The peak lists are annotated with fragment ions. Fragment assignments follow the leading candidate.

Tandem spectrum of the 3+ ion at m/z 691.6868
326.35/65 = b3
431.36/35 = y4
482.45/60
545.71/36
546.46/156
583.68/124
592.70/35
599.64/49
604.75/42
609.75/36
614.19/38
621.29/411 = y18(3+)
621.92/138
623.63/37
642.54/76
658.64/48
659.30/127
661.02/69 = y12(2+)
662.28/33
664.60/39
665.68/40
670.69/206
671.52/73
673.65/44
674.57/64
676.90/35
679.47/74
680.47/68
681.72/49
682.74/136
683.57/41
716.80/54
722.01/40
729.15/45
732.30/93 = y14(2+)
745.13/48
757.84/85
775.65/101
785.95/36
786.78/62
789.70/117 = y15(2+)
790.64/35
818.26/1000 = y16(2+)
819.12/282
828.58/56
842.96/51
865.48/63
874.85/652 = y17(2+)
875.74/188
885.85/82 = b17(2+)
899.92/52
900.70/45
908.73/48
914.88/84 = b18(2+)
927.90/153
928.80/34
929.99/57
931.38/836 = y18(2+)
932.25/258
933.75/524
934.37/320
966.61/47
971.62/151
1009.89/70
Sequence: VLLIGDAAHAM[Oxidation]HWGPGQGAR
Confidence: near certain, 99%
Formula: C91H141N29O25S; Calculated mass: 2072.0374 Da; Precursor mass error: +0.6 ppm; Intensity explained: 42%; Backbone bonds with an ion: 9 of 19; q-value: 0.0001; Residues whose order the peaks leave open: V1-L2, H9-G16, A19-R20

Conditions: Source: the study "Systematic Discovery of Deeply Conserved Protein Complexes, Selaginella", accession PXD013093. Sample: Selaginella moellendorffii. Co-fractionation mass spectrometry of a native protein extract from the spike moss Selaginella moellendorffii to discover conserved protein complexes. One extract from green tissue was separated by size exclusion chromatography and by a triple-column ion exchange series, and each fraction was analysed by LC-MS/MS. Native extract in Tris/NaCl/NP40 buffer; SEC or triple-column ion exchange (PolyWax, PolyWax, PolyCAT) HPLC fractionation; SP3 or ultrafiltration buffer exchange, reduction/alkylation, trypsin digest, C18 desalting; 75 min data-dependent LC-MS/MS on Orbitrap Fusion/Lumos. Conditions of this sample: run type: fraction series; material: green tissue; extract: native protein extract, size exclusion chromatography; fraction: SEC fraction 26. The proteins had been digested by trypsin. Instrument used: Orbitrap Fusion Lumos. Low-resolution MS/MS; allow 0.5 m/z on fragment masses.